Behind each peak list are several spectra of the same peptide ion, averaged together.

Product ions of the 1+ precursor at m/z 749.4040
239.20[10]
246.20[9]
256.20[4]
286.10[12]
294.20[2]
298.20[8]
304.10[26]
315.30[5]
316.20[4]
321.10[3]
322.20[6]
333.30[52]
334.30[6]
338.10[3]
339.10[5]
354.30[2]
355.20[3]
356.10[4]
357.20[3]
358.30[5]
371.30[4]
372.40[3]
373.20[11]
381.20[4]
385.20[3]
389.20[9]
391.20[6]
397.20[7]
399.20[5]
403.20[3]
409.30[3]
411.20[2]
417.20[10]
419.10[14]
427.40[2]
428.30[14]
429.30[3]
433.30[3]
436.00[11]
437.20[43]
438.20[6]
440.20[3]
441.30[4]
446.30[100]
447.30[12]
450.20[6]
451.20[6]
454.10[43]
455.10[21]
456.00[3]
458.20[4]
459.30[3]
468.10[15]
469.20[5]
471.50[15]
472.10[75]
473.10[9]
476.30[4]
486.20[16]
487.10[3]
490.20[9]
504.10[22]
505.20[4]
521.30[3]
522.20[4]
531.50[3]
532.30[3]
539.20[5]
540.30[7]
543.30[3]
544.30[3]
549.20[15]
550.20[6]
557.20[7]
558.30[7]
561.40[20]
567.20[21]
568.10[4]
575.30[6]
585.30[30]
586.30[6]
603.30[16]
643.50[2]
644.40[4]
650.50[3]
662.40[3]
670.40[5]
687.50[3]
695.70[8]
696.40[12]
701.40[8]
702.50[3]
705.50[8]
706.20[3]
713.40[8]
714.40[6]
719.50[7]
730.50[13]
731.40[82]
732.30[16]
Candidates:
* STDISVK, probability 0.99
Mods: none
Molecular formula: C31H56N8O13
Explained intensity: 38%
Bond coverage: 5 of 6
Marked peaks:
246.20 → y2
304.10 → b3
333.30 → y3
389.20 → a4
417.20 → b4
428.30 → y4-H2O
429.30 → y4-H2O M+1
446.30 → y4
447.30 → y4 M+1
486.20 → b5-H2O
487.10 → b5-H2O M+1
561.40 → y5
585.30 → b6-H2O
586.30 → b6-H2O M+1
603.30 → b6
731.40 → parent-H2O

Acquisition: Sample from Escherichia coli. The spectra were recorded with CID fragmentation. Fragment tolerance: 0.5 m/z.